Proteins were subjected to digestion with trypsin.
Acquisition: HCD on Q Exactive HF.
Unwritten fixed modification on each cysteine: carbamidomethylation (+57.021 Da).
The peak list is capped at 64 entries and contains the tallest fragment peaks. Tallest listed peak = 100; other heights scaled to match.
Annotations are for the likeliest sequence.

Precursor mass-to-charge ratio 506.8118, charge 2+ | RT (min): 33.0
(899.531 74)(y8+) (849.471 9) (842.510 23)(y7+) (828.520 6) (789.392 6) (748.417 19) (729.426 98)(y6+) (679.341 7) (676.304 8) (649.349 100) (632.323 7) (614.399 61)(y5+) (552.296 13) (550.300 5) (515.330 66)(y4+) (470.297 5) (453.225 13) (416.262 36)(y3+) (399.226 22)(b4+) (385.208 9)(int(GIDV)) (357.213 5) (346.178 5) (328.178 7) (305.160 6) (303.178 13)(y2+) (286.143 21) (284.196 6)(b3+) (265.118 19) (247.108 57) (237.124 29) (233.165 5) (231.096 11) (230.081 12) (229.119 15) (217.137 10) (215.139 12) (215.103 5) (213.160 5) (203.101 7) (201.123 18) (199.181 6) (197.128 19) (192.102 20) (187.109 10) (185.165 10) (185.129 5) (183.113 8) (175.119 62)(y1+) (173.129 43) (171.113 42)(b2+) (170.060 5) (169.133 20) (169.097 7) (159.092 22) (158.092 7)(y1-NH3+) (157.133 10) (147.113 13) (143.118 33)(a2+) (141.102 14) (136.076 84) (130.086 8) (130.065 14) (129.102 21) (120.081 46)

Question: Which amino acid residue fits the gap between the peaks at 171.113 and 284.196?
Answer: Measured gap 113.083 versus residue mass 113.084: a match to leucine or isoleucine (L/I).

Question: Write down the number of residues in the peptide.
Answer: Residues: 9.

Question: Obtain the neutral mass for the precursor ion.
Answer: Mass (neutral) 1011.609 Da, computed as (m/z − 1.00728) × 2.

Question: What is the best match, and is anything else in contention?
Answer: LGIDVVLQR
P(correct): 0.99

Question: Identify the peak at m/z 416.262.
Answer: Peak m/z 416.262 -> y3+: the last 3 residues (LQR), charge 1+.

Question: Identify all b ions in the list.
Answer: b2, b3 and b4.